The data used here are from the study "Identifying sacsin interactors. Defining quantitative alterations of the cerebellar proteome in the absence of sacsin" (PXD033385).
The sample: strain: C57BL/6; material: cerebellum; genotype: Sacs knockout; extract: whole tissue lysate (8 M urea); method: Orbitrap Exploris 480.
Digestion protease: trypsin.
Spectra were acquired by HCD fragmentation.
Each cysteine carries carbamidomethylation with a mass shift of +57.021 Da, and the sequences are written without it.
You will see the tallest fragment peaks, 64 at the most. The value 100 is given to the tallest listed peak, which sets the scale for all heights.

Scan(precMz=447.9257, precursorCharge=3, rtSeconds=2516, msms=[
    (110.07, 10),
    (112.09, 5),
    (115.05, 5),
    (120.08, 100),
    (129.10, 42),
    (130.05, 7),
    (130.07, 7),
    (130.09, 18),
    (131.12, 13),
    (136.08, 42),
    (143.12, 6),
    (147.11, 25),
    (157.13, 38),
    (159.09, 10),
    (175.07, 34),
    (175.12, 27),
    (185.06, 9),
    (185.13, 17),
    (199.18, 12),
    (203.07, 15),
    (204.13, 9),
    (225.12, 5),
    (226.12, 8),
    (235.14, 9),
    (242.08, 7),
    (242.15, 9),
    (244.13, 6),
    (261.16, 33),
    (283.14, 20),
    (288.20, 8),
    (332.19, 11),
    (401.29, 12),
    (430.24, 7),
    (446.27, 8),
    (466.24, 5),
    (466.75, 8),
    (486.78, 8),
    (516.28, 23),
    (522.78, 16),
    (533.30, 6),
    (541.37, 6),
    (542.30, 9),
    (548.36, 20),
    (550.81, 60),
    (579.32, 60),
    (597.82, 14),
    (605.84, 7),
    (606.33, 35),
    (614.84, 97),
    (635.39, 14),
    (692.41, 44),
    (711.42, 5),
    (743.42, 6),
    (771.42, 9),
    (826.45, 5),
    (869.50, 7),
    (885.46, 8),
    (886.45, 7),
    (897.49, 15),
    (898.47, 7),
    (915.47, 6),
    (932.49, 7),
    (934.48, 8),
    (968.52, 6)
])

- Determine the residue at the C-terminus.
  Lysine, i.e. K.

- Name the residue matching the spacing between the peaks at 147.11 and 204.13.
  The step is 57.02; glycine (G) has residue mass 57.02 and matches it.

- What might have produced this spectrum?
  LALLREQWAGGK, 99%

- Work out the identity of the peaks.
  112.09 (imm(R-NH3)), 129.10 (y1-H2O), 130.09 (y1-NH3), 147.11 (y1), 157.13 (a2), 159.09 (imm(W)), 185.13 (b2), 204.13 (y2), 244.13 (y3-NH3), 261.16 (y3), 332.19 (y4), 466.24 (y8++), 522.78 (y9++), 579.32 (y10++), 605.84 (y11-H2O++), 606.33 (y11-NH3++), 614.84 (y11++)

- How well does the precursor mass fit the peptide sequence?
  Error -0.9 ppm vs. calculated m/z 447.9261.

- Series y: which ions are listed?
  y1, y2, y3, y4, y8, y9, y10 and y11.

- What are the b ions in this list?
  b2.